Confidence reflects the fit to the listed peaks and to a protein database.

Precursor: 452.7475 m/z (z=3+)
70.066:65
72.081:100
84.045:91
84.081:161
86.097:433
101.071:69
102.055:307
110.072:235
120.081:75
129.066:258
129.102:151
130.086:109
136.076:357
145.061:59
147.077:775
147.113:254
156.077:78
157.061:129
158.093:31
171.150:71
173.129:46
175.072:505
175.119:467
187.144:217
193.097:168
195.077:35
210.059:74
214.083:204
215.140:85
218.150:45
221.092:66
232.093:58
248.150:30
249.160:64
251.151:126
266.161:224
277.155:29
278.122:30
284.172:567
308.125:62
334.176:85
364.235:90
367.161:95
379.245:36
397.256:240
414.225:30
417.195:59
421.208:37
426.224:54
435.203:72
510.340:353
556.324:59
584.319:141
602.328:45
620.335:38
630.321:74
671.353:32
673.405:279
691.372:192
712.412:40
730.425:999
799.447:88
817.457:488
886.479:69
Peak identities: no assignments
ID: unassigned
Neutral mass: 1355.221 Da

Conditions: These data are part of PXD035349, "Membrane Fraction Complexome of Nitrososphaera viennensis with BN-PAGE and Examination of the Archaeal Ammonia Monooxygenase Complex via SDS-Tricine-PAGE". The specimen is from Nitrososphaera viennensis EN76. Digestion protease: trypsin. Data acquired on Q Exactive HF. Multiply charged fragments may be listed at their singly charged m/z, since the data were charge-deconvoluted.